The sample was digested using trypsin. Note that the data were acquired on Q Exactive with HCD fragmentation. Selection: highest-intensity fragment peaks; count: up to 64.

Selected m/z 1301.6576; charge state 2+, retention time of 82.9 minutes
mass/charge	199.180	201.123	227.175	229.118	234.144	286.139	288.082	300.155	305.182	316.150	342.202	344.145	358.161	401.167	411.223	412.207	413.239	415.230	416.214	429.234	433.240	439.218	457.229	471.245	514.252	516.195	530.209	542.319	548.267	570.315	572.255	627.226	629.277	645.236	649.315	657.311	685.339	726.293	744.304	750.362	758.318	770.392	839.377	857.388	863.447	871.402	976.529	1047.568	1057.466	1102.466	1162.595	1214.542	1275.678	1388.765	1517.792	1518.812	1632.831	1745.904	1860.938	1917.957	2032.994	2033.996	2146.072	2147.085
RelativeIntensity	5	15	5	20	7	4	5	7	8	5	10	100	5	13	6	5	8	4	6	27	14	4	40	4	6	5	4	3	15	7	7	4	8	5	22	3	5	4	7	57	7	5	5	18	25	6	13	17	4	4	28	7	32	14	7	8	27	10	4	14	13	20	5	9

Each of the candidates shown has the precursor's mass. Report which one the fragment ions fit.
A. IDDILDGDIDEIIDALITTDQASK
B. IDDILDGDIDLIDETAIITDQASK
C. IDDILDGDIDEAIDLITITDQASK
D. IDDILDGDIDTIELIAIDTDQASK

Answer: A
Count the b and y ions that match: 26 for A, 19 for B, 22 for C and 18 for D.

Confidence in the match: 99%
Ion assignments: 344.145 = b3; 750.362 = y7; 457.229 = b4; 1275.678 = y12; 1162.595 = y11; 1632.831 = y15; 429.234 = a4; 863.447 = y8; 649.315 = y6; 2033.996 = y19 isotope; 229.118 = b2; 857.388 = b8; 1047.568 = y10; 201.123 = a2; 548.267 = y5; 433.240 = y4; 1917.957 = y18; 1388.765 = y13; 2032.994 = y19; 976.529 = y9; 401.167 = internal LDGD; 1745.904 = y16; 342.202 = internal DIL; 2147.085 = y20 isotope; 305.182 = y3; 413.239 = internal IIDA; 1517.792 = y14; 570.315 = b5; 300.155 = internal IDA; 234.144 = y2; 1214.542 = b11; 416.214 = y4-17; 685.339 = b6; 227.175 = internal IL; 288.082 = internal DGD; 358.161 = internal IDE; 839.377 = b8-18; 199.180 = internal IL-28; 2146.072 = y20; 316.150 = a3; 415.230 = y4-18; 1860.938 = y17; 471.245 = internal IDEI; 439.218 = b4-18; 286.139 = internal LDG; 542.319 = a5